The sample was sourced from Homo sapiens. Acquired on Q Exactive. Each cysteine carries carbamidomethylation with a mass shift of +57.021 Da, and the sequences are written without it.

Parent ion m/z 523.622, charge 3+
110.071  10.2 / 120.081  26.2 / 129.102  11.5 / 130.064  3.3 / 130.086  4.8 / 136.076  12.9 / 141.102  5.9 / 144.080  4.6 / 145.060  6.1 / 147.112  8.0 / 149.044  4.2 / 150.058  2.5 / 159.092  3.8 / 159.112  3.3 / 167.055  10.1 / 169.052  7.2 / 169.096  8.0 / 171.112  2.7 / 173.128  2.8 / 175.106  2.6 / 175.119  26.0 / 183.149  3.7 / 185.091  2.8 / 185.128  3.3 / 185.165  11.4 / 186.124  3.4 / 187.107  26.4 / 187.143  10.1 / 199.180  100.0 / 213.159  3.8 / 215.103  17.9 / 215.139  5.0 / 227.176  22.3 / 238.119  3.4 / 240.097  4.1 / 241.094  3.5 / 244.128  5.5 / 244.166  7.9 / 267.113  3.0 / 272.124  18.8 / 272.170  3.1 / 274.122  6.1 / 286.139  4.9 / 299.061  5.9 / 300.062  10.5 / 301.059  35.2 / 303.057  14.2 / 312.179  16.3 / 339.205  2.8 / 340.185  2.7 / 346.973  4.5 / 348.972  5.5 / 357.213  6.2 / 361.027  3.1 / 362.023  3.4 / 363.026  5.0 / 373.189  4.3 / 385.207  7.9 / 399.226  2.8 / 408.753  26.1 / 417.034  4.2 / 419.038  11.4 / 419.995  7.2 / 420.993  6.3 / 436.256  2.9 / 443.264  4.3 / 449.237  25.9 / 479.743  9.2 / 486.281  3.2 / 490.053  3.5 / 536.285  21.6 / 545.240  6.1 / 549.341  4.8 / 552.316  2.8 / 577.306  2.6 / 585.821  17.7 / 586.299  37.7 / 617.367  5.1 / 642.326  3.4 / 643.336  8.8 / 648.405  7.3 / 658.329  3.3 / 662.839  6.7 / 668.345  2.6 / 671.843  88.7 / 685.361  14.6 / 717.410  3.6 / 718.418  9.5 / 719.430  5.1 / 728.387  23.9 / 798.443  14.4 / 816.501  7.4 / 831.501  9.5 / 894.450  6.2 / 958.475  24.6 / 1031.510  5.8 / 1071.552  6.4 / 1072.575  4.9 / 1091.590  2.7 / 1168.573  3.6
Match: LLGDVLCLVHHHR
Confidence: near certain
Mods: only the fixed ones
Molecular formula: C69H113N23O17S
Organism: Homo sapiens
Stretches of unproven order: none
Peak identities: H immonium 110.071, internal LG 171.112, y1 175.119, internal VL-CO 185.165, internal DV-CO 187.107, a2 199.180, internal VL 213.159, internal DV 215.103, b2 227.176, internal GDV 272.124, internal LC 274.122, internal LGD 286.139, y2 312.179, internal VLC 373.189, internal LGDV 385.207, b4 399.226, y3 449.237, y7++ 479.743, internal VLCL 486.281, y8++ 536.285, y9-NH3++ 577.306, y9++ 585.821, y4 586.299, y10++ 643.336, y11-H2O++ 662.839, y5-NH3 668.345, y11++ 671.843, y5 685.361, y12++ 728.387, y6 798.443, y7 958.475, y8 1071.552